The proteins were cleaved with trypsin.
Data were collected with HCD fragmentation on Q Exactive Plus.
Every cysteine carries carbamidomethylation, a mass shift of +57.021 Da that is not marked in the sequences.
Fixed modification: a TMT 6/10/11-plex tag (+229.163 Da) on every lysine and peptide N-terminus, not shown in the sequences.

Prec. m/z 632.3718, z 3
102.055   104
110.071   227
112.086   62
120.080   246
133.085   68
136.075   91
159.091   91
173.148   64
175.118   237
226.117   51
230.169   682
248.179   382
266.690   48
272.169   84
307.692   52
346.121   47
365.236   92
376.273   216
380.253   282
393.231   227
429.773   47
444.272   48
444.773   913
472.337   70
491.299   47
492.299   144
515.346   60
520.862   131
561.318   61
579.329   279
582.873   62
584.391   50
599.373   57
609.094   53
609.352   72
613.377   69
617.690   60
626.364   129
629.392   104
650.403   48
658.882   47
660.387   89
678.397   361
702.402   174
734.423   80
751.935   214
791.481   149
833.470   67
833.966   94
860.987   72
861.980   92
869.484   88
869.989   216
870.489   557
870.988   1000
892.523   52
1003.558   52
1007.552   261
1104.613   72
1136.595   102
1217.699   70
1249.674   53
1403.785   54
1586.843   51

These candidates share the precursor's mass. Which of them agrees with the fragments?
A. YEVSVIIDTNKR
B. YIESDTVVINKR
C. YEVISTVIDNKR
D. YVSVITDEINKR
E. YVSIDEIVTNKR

D, peptide YVSVITDEINKR.

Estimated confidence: 99%
Annotated peaks:
mz,ion
102.055,Imm-E
112.086,Imm-R-NH3
136.075,Imm-Y
175.118,y1
230.169,tag ion
266.690,y2++
346.121,int(TDE)
365.236,a1
380.253,y4++
393.231,b1
444.773,y5++
492.299,b2
515.346,y2-NH3
561.318,b3-H2O
579.329,b3
609.352,y8++
626.364,precursor-H2O+++
629.392,y3-NH3
650.403,a4
658.882,y9++
660.387,b4-H2O
678.397,b4
702.402,y10++
751.935,y11++
791.481,b5
860.987,b11++
892.523,b6
1003.558,y6
1007.552,b7
1104.613,y7
1136.595,b8
1217.699,y8
1249.674,b9
1403.785,y10